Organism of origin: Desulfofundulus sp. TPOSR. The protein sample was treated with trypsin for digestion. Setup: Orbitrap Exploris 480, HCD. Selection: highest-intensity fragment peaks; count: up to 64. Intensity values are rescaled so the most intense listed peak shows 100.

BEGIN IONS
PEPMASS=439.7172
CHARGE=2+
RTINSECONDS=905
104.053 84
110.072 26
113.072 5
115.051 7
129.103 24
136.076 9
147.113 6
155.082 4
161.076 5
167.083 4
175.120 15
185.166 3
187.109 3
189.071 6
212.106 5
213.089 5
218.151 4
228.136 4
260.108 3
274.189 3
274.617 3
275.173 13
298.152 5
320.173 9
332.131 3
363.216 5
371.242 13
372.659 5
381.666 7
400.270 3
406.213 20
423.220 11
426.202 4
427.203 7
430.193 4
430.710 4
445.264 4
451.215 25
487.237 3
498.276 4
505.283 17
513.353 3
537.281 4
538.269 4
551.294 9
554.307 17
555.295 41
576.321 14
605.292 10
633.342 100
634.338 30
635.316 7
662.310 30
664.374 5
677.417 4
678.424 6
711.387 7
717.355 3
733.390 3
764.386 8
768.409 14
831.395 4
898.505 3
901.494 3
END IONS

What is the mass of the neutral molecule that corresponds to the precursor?
877.420 Da. Working: subtract the proton mass 1.00728 from the m/z, then multiply by 2.

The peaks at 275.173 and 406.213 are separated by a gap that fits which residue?
Between the peaks lies a gap of 131.040, matching methionine (M), for which the residue mass is 131.040.

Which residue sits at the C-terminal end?
Lysine (K)

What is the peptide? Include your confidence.
GGMGAVMGAK (secure)

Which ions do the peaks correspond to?
104.053 -> Imm-M, 115.051 -> b2, 129.103 -> y1-H2O, 147.113 -> y1, 218.151 -> y2, 228.136 -> internal GAV, 260.108 -> internal MGA, 275.173 -> y3, 406.213 -> y4, 430.710 -> p-H2O(2+), 505.283 -> y5, 576.321 -> y6, 633.342 -> y7, 764.386 -> y8

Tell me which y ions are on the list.
y1, y2, y3, y4, y5, y6, y7 and y8.

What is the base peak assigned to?
That's y7 at m/z 633.342, in other words the last 7 residues (GAVMGAK), charge 1+.

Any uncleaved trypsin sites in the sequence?
There are none.